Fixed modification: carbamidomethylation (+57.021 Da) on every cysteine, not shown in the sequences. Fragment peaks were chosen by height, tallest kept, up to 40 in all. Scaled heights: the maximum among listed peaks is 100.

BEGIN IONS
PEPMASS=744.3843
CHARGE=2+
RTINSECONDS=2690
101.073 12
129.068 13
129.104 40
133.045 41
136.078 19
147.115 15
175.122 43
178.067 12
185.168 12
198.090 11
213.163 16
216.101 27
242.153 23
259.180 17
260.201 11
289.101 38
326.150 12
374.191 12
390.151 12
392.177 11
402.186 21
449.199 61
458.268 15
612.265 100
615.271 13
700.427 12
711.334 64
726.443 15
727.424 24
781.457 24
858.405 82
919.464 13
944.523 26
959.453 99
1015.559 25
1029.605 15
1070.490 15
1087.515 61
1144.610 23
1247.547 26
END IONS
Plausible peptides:
1. GASQEAYSSTFVIK - high
Modified residues: none; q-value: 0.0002; Protein: ABC transporter permease (BTBSAS_50134, A0A1D2LMK8); Position in protein: 290-303; Protein's organism: Brochothrix thermosphacta; Precursor neutral mass: 1486.754 Da; Order not fixed by the main ion series: G1-A2, S8-V12
Fragment annotation: y1 = 147.115, y2 = 260.201, y7 = 781.457, y8 = 944.523, y9 = 1015.559, y10 = 1144.610, b2 = 129.068, b3 = 216.101, y1-H2O = 129.104, b3-H2O = 198.090, b4-H2O = 326.150, a2 = 101.073, imm(Y) = 136.078

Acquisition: Experimental condition: material: bacterial cells; medium: meat simulation medium; time: exponential growth phase. Proteolysis: trypsin. Spectra from Q Exactive HF-X, fragmentation method HCD.